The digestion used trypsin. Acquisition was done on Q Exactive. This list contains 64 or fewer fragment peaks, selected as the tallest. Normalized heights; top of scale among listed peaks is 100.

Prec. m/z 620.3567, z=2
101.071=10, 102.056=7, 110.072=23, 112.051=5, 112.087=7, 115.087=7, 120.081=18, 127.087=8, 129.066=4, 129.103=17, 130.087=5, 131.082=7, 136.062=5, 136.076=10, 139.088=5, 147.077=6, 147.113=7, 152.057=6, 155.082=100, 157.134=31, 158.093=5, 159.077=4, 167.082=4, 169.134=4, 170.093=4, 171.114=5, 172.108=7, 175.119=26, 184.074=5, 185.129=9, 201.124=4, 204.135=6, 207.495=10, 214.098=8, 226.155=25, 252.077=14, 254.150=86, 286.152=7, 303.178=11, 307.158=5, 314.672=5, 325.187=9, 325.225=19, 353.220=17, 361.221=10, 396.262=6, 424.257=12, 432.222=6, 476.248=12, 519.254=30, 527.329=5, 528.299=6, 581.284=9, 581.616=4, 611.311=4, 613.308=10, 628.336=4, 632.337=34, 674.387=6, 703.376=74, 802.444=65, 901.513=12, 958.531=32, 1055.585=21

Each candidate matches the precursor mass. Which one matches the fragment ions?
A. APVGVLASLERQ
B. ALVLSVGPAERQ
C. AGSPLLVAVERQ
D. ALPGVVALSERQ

The answer is D. For the b and y ions, the match counts are 7 for A, 6 for B, 4 for C and 12 for D.

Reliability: 0.99
Peaks accounted for: 147.077 [y1] | 303.178 [y2] | 432.222 [y3] | 519.254 [y4] | 632.337 [y5] | 703.376 [y6] | 802.444 [y7] | 901.513 [y8] | 958.531 [y9] | 1055.585 [y10] | 528.299 [y10²⁺] | 185.129 [b2] | 129.066 [y1-H2O] | 286.152 [y2-NH3] | 157.134 [a2] | 254.150 [internal PGV] | 353.220 [internal PGVV] | 424.257 [internal PGVVA] | 101.071 [imm. Q] | 102.056 [imm. E] | 112.087 [imm. R-NH3]